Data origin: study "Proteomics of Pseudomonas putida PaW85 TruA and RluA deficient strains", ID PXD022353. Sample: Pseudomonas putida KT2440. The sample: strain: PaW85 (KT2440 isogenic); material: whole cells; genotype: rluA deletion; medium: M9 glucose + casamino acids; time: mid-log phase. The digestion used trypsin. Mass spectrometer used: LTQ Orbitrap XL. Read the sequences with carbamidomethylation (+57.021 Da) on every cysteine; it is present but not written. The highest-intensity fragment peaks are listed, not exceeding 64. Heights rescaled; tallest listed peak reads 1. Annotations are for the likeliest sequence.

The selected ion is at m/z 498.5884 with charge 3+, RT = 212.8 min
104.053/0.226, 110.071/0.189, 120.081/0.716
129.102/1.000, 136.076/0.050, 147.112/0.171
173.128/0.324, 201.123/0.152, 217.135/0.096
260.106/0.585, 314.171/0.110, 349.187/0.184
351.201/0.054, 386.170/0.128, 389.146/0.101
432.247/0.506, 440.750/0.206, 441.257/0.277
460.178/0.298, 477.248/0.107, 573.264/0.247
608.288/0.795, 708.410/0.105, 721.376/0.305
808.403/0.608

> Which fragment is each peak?
147.11 (y1 +K); 349.19 (y3 +MA); 477.25 (y4 +Q); 608.29 (y5 +M); 721.38 (y6 +L); 808.40 (y7 +S); 260.11 (b2 +MQ); 389.15 (b3 +E); 460.18 (b4 +A); 573.26 (b5 +L); 129.10 (y1-H2O); 201.12 (y2-NH3); 314.17 (int(EAL)); 104.05 (Imm-M)

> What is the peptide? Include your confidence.
MQEALISLMQMAK, confident